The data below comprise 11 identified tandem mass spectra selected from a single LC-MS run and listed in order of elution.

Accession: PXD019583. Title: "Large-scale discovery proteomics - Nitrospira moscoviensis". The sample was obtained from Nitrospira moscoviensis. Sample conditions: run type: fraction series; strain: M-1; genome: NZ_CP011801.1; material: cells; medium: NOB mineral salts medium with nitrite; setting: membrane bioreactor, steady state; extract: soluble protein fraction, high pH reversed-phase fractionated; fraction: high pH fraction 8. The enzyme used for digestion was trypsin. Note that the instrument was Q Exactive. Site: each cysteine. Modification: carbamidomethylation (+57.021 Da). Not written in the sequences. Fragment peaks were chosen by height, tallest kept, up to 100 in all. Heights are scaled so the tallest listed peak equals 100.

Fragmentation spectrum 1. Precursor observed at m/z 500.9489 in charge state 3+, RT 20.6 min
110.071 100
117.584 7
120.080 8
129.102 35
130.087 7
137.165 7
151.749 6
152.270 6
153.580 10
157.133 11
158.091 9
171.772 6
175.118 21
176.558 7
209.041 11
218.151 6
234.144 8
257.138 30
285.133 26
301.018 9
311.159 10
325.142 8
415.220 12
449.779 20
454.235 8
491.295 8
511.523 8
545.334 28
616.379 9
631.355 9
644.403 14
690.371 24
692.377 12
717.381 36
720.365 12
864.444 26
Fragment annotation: y1 +R (175.118), y5 (545.334), y6 +V (644.403), b5++ (311.159), b6 +V (720.365), y1-NH3 (158.091), a6 (692.377), imm H (110.071)
Best candidate: ERPTHVHVVITGR
Confidence: strong, 90%

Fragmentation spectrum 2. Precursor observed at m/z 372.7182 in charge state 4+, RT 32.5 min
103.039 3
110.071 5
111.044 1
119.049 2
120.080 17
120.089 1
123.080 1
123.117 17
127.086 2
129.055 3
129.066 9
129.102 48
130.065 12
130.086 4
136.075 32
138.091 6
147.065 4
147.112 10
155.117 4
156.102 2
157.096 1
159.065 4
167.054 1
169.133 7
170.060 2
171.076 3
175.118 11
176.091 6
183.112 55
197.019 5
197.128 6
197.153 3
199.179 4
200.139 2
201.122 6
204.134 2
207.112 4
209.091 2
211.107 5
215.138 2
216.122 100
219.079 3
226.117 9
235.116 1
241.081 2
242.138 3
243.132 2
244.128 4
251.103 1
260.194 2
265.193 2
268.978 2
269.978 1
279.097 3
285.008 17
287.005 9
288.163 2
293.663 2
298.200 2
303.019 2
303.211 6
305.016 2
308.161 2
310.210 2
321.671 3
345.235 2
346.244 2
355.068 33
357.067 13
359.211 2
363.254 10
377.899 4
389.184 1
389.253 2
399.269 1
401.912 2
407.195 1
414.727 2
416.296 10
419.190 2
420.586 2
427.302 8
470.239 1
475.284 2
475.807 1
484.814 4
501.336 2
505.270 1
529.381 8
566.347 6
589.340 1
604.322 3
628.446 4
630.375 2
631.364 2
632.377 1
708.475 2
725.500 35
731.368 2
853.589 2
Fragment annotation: y1 +R (175.118), y2 +K (303.211), y3 +L (416.296), y4 +L (529.381), y4++ (265.193), y5 +V (628.446), y6 +P (725.500), y6++ (363.254), y7 +K (853.589), y7++ (427.302), y8++ +D (484.814), y9++ +Y (566.347), y9+++ (377.899), y11++ +GA (630.375), y11+++ (420.586), y3-NH3 (399.269), y3-NH3++ (200.139), y6-NH3 (708.475), y8-H2O++ (475.807), b2-H2O (211.107), a2 (201.122), internal PVL (310.210), imm Y (136.075)
Best candidate: EVGAYDKPVLLKR
Confidence: very strong, 99%

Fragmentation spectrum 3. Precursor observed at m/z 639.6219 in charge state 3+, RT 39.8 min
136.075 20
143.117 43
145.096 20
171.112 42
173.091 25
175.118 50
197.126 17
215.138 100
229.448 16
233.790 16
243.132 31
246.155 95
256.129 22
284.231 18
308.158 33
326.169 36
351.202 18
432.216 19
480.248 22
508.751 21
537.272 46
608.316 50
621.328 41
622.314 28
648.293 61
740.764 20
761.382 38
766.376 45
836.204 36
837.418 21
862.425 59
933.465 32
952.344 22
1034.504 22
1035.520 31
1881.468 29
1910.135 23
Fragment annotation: y1 +R (175.118), y2 +A (246.155), y5 +AYG (537.272), y6 +A (608.316), y8 +SA (766.376), y9 +A (837.418), b2 +AV (171.112), a2 (143.117), imm Y (136.075)
Best candidate: AVMCASTGNTSASAAAYGAR
Confidence: strong, 90%
Likely interfering peptide: ELTATISEADAR, charge 2, m/z 638.82; its peaks: b2 (243.132), y4 (432.216), y6 (648.293), y8 (862.425), y9 (933.465), y10 (1034.504)

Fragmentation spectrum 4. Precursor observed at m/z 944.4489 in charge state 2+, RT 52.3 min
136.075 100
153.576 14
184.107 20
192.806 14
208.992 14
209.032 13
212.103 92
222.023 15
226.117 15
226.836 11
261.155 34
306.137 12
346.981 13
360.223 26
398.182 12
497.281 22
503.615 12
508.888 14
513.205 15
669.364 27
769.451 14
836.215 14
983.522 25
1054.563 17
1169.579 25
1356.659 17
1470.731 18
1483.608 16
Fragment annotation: y2 +NK (261.155), y3 +V (360.223), y4 +H (497.281), y6 +TA (669.364), y9 +SQV (983.522), y10 +A (1054.563), y11 +D (1169.579), internal PN-CO (184.107), internal PN (212.103), internal PNW (398.182), internal PNWD (513.205), imm Y (136.075)
Best candidate: SAYPNWDASQVTAHVNK
Confidence: strong, 90%

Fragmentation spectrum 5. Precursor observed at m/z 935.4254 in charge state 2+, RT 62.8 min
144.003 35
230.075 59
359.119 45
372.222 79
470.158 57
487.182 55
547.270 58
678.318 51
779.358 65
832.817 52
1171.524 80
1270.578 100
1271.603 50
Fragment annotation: y5 (547.270), y6 +M (678.318), y7 +T (779.358), y10 +TQY (1171.524), y11 +V (1270.578), b5 (487.182), b5-NH3 (470.158), internal ND (230.075), internal NDE (359.119)
Best candidate: GANDEIVTQYTMGDVEK
Confidence: strong, 90%

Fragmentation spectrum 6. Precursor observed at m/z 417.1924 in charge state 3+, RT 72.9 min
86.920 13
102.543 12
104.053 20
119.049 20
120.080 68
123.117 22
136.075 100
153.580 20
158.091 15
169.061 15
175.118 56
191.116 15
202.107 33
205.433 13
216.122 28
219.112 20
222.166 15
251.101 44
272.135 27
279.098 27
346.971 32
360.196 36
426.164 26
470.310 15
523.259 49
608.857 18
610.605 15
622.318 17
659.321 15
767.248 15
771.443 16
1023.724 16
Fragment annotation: y1 +R (175.118), y3 +AN (360.196), y4 +Y (523.259), y5 +V (622.318), b2 +DY (279.098), b3 +F (426.164), y1-NH3 (158.091), y2-NH3 (272.135), a2 (251.101), internal FA-CO (191.116), internal FA (219.112), imm M (104.053), imm F (120.080), imm Y (136.075)
Best candidate: DYFAMVYANR
Confidence: very strong, 99%

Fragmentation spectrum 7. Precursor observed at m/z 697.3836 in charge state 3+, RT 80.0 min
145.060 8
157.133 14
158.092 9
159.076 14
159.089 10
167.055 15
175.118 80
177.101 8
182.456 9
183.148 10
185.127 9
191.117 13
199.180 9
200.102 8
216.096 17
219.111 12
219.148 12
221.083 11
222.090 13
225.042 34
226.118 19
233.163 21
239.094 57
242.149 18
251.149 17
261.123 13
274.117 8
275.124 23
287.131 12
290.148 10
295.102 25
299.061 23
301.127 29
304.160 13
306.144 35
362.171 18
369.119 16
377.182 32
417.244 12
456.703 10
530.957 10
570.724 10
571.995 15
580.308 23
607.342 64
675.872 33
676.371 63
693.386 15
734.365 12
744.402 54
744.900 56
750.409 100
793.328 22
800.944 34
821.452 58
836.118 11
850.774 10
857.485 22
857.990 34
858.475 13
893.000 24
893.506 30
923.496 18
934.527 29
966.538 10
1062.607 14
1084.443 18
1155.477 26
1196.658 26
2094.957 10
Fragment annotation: y1 +R (175.118), y2 +E (304.160), y5 +PFW (734.365), y9++ (607.342), y10++ +H (675.872), y11++ +H (744.402), y13++ +LL (857.485), y14++ +A (893.000), y15++ +F (966.538), b2 +SA (159.076), b3 +F (306.144), b4 +A (377.182), y1-NH3 (158.092), y2-NH3 (287.131), y9-NH3 (1196.658), internal AFA (290.148), imm W (159.089), y11++ 13C (744.900), y13++ 13C (857.990), y14++ 13C (893.506)
Best candidate: SAFALLHHPLLRPFWER
Confidence: very strong, 99%
Likely interfering peptide: YHTGGGYGFSGALAGLYLER, charge 3, m/z 697.00; its peaks: b2 (301.127), y3 (417.244), y4 (580.308), y5 (693.386), y6 (750.409), b8 (793.328), y7 (821.452), y8 (934.527), b11 (1084.443), b12 (1155.477)

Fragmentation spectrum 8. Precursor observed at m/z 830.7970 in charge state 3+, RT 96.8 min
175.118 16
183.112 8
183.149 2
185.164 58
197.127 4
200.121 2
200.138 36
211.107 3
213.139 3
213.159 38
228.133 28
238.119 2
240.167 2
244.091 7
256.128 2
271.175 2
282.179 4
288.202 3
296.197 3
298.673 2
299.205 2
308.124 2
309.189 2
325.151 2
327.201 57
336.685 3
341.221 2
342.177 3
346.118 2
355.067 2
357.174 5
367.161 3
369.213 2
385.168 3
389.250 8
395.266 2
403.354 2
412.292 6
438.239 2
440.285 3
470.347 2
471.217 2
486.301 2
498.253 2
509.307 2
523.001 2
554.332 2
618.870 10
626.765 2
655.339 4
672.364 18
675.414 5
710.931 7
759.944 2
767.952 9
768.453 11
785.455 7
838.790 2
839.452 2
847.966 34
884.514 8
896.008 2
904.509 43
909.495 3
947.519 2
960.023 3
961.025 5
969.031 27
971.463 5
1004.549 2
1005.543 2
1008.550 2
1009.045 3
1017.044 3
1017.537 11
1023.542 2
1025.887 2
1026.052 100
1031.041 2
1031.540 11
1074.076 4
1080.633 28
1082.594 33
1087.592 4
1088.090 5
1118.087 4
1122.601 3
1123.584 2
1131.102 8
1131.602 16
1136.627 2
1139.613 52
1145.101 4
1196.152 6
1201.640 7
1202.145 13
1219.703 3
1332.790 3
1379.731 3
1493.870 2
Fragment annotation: y1 +R (175.118), y2 +I (288.202), y3 +T (389.250), y6 +PGE (672.364), y6++ (336.685), y7 +L (785.455), y8 +V (884.514), y10 +PV (1080.633), y11++ +R (618.870), y12++ +L (675.414), y13++ +A (710.931), y14++ +N (767.952), y15++ +C (847.966), y16++ +L (904.509), y17++ +E (969.031), y18++ +N (1026.052), y19++ +I (1082.594), y20++ +N (1139.613), y21++ +L (1196.152), b2 +VL (213.159), b3 +N (327.201), b4 +I (440.285), b5 +N (554.332), y2-NH3 (271.175), y6-NH3 (655.339), y11-NH3 (1219.703), y12-NH3 (1332.790), y15-NH3++ (839.452), y17-H2O++ (960.023), y18-H2O++ (1017.044), y18-NH3++ (1017.537), y19-NH3++ (1074.076), y20-NH3++ (1131.102), b3-H2O (309.189), a2 (185.164), a3 (299.205), a4 (412.292), internal PV (197.127), internal LN-CO (200.138), internal LN (228.133), internal NE (244.091), internal PVV (296.197), internal NIN (342.177), internal CNA (346.118), internal INE (357.174), internal PGET (385.168), internal NINE (471.217), internal PGETI (498.253), y14++ 13C (768.453), y20-NH3++ 13C (1131.602)
Best candidate: VLNINELCNALRPVVLPGETIR
Confidence: very strong, 99%

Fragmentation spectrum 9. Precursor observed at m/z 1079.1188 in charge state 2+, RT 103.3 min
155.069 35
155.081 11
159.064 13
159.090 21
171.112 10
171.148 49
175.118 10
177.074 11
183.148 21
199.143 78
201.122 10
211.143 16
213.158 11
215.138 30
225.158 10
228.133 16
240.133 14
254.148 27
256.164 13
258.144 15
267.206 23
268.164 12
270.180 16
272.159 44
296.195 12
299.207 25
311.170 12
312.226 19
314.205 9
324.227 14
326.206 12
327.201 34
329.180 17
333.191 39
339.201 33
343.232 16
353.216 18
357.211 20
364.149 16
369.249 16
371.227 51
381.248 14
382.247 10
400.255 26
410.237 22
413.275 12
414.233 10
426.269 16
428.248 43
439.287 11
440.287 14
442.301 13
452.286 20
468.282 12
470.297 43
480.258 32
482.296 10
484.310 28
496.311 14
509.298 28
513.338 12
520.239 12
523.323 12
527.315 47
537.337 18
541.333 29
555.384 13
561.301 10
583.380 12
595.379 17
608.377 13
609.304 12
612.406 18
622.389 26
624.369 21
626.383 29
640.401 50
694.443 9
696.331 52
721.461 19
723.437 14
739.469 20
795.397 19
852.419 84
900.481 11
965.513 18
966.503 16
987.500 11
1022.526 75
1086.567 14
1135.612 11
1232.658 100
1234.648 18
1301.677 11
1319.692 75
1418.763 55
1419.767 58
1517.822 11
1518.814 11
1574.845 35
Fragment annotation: y2 +WK (333.191), y3 +F (480.258), y4 +E (609.304), y5 +S (696.331), y6 +V (795.397), y7 +G (852.419), y8 +I (965.513), y9 +G (1022.526), y10 +I (1135.612), y11 +P (1232.658), y12 +S (1319.692), y13 +V (1418.763), y14 +V (1517.822), y15 +G (1574.845), b2 +VV (199.143), b3 +I (312.226), b4 +T (413.275), b5 +G (470.297), b6 +L (583.380), b7 +G (640.401), b8 +V (739.469), y12-H2O (1301.677), b5-H2O (452.286), b7-H2O (622.389), b8-H2O (721.461), a2 (171.148), a5 (442.301), a6 (555.384), a7 (612.406), internal GL (171.112), internal PI-CO (183.148), internal PI (211.143), internal VI (213.158), internal IT (215.138), internal GLG (228.133), internal ITG-H2O (254.148), internal GVV (256.164), internal PIG (268.164), internal LGV (270.180), internal ITG (272.159), internal VIT-H2O (296.195), internal VIT (314.205), internal GLGV (327.201), internal TGLG (329.180), internal IGVS (357.211), internal SEF (364.149), internal LGVV (369.249), internal VITG (371.227), internal PIGI (381.248), internal PIGIGV (537.337), imm W (159.090), y13 13C (1419.767), y14 13C (1518.814)
Best candidate: VVITGLGVVSPIGIGVSEFWK
Confidence: very strong, 99%

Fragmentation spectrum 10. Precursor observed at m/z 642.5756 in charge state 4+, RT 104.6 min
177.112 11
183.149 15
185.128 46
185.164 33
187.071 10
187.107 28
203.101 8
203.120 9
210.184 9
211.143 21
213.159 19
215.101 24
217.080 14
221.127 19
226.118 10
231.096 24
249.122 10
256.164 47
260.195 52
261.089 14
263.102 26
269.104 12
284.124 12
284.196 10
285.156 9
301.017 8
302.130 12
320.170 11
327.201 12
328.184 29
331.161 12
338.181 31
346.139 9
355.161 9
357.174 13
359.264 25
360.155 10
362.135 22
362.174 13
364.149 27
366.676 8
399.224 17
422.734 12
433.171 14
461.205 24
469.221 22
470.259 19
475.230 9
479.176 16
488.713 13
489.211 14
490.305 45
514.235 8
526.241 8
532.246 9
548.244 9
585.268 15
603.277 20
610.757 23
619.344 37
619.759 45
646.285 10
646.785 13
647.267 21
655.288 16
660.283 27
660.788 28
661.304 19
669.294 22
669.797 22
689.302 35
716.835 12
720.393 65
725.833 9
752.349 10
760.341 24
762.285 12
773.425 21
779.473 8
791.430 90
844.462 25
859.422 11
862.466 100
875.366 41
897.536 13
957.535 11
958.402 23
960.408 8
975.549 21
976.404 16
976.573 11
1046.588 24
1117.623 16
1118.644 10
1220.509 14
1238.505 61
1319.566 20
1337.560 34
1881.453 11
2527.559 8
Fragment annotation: y2 +LK (260.195), y3 +V (359.264), y4 +M (490.305), y5 +E (619.344), y6 +T (720.393), y7 +A (791.430), y8 +A (862.466), y9 +L (975.549), y10 +A (1046.588), y11 +A (1117.623), b3 +LSH (338.181), b4 +M (469.221), b5 +G (526.241), b6 +Y (689.302), b7 +A (760.341), b8 +D (875.366), b9 +T (976.404), b9++ (488.713), b11 +FD (1238.505), b11++ (619.759), b12++ +V (669.294), b13++ +I (725.833), y7-H2O (773.425), y8-H2O (844.462), y8-H2O++ (422.734), y9-H2O (957.535), b3-H2O (320.170), b9-H2O (958.402), b11-H2O (1220.509), b11-H2O++ (610.757), b12-H2O (1319.566), b12-H2O++ (660.283), b13-H2O++ (716.835), b14-H2O++ (752.349), a6 (661.304), internal IA (185.128), internal VI-CO (185.164), internal AD (187.071), internal DV-CO (187.107), internal TE-CO (203.101), internal VI (213.159), internal DV (215.101), internal DT (217.080), internal TF-CO (221.127), internal TE (231.096), internal TF (249.122), internal IAA (256.164), internal EM (261.089), internal FD (263.102), internal HM (269.104), internal VIA (284.196), internal AALA (327.201), internal DVI (328.184), internal DTF-H2O (346.139), internal EMV (360.155), internal TEM (362.135), internal DTF (364.149), internal DVIA (399.224), internal ATEM (433.171), internal TEMV (461.205), internal DTFD (479.176), b9++ 13C (489.211), b12-H2O++ 13C (660.788), b12++ 13C (669.797)
Best candidate: LSHMGYADTFDVIAALAATEMVLK
Confidence: very strong, 99%

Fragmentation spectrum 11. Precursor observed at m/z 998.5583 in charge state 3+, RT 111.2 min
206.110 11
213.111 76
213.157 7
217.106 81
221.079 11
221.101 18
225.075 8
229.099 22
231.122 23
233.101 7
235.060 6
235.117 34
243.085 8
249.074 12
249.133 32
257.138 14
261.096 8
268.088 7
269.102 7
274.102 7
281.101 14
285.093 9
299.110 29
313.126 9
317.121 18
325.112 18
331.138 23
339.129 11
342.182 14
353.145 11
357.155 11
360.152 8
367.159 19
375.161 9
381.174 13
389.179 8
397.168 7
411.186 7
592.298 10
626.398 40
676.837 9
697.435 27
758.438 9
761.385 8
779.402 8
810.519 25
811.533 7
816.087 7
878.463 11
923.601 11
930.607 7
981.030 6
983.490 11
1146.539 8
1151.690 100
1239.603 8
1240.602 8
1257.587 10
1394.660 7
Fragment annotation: y6 (626.398), y7 +A (697.435), y8 +L (810.519), y9 +L (923.601), y11 +PM (1151.690), b2 +VL (213.157), b5 +TDY (592.298), b12 (1257.587), b12-H2O (1239.603), internal LPM (342.182), internal PAPD (381.174), internal PDPT (411.186), b12-H2O 13C (1240.602)
Best candidate: VLTDYPAPDPTSLVFLLPMLLAPAILGR
Confidence: strong, 90%